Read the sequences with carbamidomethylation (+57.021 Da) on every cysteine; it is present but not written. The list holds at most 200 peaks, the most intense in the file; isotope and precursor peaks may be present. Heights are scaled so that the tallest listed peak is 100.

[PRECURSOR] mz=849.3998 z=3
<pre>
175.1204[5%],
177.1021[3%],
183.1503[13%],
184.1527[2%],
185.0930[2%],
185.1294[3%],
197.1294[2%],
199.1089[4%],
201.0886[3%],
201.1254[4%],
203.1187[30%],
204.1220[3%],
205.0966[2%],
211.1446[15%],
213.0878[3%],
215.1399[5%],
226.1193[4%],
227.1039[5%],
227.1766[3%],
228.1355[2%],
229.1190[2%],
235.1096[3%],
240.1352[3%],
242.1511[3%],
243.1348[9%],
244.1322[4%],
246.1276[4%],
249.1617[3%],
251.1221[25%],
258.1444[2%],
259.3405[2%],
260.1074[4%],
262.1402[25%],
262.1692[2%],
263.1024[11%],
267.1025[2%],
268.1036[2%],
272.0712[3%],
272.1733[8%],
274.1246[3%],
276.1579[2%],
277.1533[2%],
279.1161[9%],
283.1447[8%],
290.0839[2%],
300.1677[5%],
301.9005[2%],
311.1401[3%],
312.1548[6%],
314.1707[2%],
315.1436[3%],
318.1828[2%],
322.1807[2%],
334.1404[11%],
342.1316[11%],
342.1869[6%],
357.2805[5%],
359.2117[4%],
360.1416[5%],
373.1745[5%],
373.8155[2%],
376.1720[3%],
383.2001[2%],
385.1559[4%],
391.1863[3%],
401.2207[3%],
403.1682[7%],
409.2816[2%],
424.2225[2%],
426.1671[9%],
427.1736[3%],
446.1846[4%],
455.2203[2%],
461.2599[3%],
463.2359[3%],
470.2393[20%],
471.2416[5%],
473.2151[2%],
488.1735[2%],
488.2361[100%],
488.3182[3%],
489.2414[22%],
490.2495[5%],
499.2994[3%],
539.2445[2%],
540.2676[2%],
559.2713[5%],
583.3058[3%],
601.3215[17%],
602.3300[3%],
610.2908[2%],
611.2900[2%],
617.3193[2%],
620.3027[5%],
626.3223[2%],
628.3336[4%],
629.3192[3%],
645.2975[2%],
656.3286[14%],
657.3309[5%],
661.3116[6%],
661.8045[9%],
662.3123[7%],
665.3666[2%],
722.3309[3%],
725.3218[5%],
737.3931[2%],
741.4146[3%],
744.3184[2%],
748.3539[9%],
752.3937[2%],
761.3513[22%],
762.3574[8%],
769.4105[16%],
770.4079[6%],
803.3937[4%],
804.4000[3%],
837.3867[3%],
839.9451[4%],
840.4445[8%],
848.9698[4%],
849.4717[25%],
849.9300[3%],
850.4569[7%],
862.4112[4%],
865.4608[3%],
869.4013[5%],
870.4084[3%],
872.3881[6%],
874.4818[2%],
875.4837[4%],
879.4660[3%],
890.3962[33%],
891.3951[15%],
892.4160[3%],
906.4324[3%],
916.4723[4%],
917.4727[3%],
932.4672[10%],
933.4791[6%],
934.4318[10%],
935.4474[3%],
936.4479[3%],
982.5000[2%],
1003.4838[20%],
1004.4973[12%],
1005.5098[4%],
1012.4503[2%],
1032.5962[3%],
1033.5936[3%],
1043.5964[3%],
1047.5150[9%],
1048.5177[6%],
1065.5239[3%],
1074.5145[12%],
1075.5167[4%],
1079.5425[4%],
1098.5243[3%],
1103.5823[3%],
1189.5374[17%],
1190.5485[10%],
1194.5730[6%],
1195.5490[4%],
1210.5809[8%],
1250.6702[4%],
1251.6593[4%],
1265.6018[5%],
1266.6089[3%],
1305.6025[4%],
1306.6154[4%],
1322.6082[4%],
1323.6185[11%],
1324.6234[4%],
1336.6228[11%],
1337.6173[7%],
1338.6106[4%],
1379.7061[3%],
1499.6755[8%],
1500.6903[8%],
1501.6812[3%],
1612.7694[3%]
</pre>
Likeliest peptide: FMPIMQWLYFDALECLPEDK
Estimated confidence: confident
Mods: only the fixed ones; Matched intensity: 60%; Backbone bonds with an ion: 16 of 19; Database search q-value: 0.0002; Protein: Ubiquitin-like modifier-activating enzyme 1 (UBA1, P22314); Protein positions: 417-436; Taxon: Homo sapiens; Residues the ladder does not order: F1-M2, I4-M5, D19-K20
Fragment annotation: internal PI-CO at 183.1503 | internal PI-CO M+1 at 184.1527 | internal AL at 185.1294 | internal PE-CO at 199.1089 | internal PI at 211.1446 | internal LE-CO at 215.1399 | internal PE at 227.1039 | internal FD-CO at 235.1096 | internal LE at 243.1348 | y2-H2O at 244.1322 | internal CL-CO at 246.1276 | internal LY-CO at 249.1617 | a2 at 251.1221 | internal MQ at 260.1074 | y2 at 262.1402 | internal FD at 263.1024 | internal EC-H2O at 272.0712 | internal CL at 274.1246 | internal LY at 277.1533 | b2 at 279.1161 | internal YF-CO at 283.1447 | internal EC at 290.0839 | internal YF at 311.1401 | internal ALE at 314.1707 | internal QW at 315.1436 | internal FDA at 334.1404 | internal PED at 342.1316 | internal MPI at 342.1869 | y3-H2O at 373.1745 | b3 at 376.1720 | internal LEC-H2O at 385.1559 | y3 at 391.1863 | internal LEC at 403.1682 | internal LYF at 424.2225 | internal YFD at 426.1671 | internal YFD M+1 at 427.1736 | internal MQW at 446.1846 | internal WLY at 463.2359 | y4 at 488.2361 | y4 M+1 at 489.2414 | y4 M+2 at 490.2495 | internal IMQW at 559.2713 | y5-H2O at 583.3058 | y5 at 601.3215 | y5 M+1 at 602.3300 | b5 at 620.3027 | internal PIMQW at 656.3286 | internal PIMQW M+1 at 657.3309 | y6-NH3 at 744.3184 | b6 at 748.3539 | y6 at 761.3513 | y6 M+1 at 762.3574 | internal PIMQWL at 769.4105 | internal PIMQWL M+1 at 770.4079 | y7-H2O at 872.3881 | y7 at 890.3962 | y7 M+1 at 891.3951 | a7 at 906.4324 | b7 at 934.4318 | y8 at 1003.4838 | b8 at 1047.5150 | b8 M+1 at 1048.5177 | y9 at 1074.5145 | y9 M+1 at 1075.5167 | y10 at 1189.5374 | y10 M+1 at 1190.5485 | b9 at 1210.5809 | y11 at 1336.6228 | y11 M+1 at 1337.6173 | y11 M+2 at 1338.6106 | y12 at 1499.6755 | y12 M+1 at 1500.6903 | y12 M+2 at 1501.6812 | y13 at 1612.7694

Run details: The origin of the sample is Homo sapiens. The study maps proteins released by human myeloid cells undergoing TNF-induced apoptosis or necroptosis using label-free proteomics in time-course experiments. These runs are total proteomes of cells treated with vehicle, a caspase inhibitor, or TNF plus a SMAC mimetic for 1 to 7 hours. Recorded for this sample: time: 7 h; method: label-free. The enzyme used for digestion was trypsin. Fragmentation type: HCD.